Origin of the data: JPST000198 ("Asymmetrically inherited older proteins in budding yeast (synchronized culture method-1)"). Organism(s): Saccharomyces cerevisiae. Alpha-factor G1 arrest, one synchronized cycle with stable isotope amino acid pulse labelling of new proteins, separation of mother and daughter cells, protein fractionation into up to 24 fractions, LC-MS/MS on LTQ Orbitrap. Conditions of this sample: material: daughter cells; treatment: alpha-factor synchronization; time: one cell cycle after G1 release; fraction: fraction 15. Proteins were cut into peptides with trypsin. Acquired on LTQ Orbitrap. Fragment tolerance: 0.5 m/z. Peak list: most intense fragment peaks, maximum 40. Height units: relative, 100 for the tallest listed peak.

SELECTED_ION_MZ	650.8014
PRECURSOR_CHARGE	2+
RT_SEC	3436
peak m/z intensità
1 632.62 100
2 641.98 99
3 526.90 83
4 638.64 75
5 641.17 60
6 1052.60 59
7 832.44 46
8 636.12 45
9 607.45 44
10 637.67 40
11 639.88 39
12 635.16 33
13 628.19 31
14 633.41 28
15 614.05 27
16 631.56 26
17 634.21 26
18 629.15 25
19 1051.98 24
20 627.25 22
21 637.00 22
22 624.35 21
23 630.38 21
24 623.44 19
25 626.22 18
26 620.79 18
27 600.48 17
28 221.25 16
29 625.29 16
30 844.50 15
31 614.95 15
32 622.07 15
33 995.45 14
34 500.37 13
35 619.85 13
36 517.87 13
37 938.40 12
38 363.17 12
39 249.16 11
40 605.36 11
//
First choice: TFGYGQFHTDK 99%
Precursor error: -0.1 ppm
Matched intensity: 32%
Backbone bonds with an ion: 6 of 10
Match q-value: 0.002
Order not fixed by the main ion series: G5-F7, T9-K11
Ion assignments: 363.17 y3; 500.37 y4; 832.44 y7; 995.45 y8; 1052.60 y9; 526.90 y9(2+); 600.48 y10(2+); 249.16 b2; 938.40 b8; 517.87 y9-H2O(2+); 221.25 a2; 641.98 p-H2O(2+)